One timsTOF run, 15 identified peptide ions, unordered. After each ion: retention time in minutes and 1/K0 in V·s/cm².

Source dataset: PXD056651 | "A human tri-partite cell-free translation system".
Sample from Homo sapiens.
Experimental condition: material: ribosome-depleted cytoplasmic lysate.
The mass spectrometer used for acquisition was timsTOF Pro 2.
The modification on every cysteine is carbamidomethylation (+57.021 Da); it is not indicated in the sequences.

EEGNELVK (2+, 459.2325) RT 18.5 min; 1/K0 = 0.805
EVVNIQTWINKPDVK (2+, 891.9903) RT 72.9 min; 1/K0 = 1.140
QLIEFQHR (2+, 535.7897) RT 37.1 min; 1/K0 = 0.872
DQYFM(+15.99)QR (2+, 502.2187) RT 25.5 min; 1/K0 = 0.811
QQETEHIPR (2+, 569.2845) RT 14.0 min; 1/K0 = 0.883
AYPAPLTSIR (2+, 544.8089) RT 58.4 min; 1/K0 = 0.886
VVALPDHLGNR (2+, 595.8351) RT 45.8 min; 1/K0 = 0.898
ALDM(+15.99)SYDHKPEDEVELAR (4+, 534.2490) RT 43.1 min; 1/K0 = 0.814
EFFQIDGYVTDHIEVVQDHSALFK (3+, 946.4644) RT 97.6 min; 1/K0 = 1.130
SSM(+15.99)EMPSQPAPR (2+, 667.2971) RT 23.9 min; 1/K0 = 0.905
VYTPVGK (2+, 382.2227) RT 21.7 min; 1/K0 = 0.749
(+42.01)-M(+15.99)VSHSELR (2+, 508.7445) RT 20.5 min; 1/K0 = 0.854
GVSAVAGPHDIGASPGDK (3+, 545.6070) RT 34.5 min; 1/K0 = 0.761
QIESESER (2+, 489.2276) RT 9.6 min; 1/K0 = 0.795
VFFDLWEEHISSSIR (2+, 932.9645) RT 95.0 min; 1/K0 = 1.154